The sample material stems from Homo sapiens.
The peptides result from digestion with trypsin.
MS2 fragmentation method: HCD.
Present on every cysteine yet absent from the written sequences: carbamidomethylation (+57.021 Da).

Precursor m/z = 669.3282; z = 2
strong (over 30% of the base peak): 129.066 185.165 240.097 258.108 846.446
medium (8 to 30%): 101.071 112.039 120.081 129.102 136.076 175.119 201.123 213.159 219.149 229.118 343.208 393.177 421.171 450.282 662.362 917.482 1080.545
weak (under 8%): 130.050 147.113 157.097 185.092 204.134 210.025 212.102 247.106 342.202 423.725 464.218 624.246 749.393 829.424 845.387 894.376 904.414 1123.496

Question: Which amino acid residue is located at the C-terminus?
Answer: R = arginine.

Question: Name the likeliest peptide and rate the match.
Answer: [+42.0106]-SQYAPSPDFKR, confident

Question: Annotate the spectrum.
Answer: Imm-Q at 101.07, Imm-F at 120.08, b1 at 130.05, Imm-Y at 136.08, int(PS-CO) at 157.10, y1 at 175.12, int(PS) at 185.09, b2-H2O at 240.10, b2 at 258.11, a3 at 393.18, b3 at 421.17, y7^2 at 423.73, y3 at 450.28, y5 at 662.36, y6 at 749.39, y7-NH3 at 829.42, y7 at 846.45, y8 at 917.48, y9 at 1080.55

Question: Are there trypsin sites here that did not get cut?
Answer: 1, located after K10.

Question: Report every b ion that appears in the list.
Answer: b1, b2 and b3.

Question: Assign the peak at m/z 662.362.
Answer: m/z 662.362, ion y5, the last 5 residues (PDFKR), charge 1+.